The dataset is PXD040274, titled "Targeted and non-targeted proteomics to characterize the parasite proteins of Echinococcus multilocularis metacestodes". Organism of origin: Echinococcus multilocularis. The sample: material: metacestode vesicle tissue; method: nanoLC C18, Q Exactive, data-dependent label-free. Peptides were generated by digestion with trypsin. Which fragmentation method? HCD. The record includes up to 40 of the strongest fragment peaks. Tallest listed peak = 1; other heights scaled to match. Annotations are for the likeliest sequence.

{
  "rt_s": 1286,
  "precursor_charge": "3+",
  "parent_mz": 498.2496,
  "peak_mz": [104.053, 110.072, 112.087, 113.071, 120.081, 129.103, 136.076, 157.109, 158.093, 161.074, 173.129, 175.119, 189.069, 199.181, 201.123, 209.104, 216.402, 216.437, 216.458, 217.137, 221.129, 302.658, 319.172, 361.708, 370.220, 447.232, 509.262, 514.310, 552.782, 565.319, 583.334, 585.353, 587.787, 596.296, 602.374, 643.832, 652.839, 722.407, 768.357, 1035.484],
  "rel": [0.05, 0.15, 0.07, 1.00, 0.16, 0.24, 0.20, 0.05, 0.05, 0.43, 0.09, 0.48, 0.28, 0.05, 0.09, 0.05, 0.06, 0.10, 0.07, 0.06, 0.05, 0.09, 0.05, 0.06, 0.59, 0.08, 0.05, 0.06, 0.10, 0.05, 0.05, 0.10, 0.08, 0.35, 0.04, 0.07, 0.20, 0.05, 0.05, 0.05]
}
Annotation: imm M 104.053, imm H 110.072, imm R-NH3 112.087, imm Y 136.076, y1-H2O 157.109, y1-NH3 158.093, a2 161.074, internal LS-CO 173.129, y1 175.119, b2 189.069, internal LS 201.123, internal HA 209.104, y6-NH3++ 361.708, y6++ 370.220, y8++ 509.262, y4-NH3 514.310, y9++ 552.782, y5-NH3 585.353, y10-NH3++ 587.787, y10++ 596.296, y5 602.374, y11-H2O++ 643.832, y11++ 652.839, y6-NH3 722.407
Best hit: GMLSSYDHASLRR
P(correct): 0.99
PTMs: none
Chemical formula: C62H101N21O20S
Share of listed intensity explained: 63%
Backbone bonds with an ion: 7 of 12
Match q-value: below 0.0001
Protein match: Ubiquinol cytochrome c reductase cytochrome c1 (EmuJ_000190600, A0A087W082)
Location: 67-79
Organism: Echinococcus multilocularis
Stretches of unproven order: G1-M2, Y6-D7, A9-R12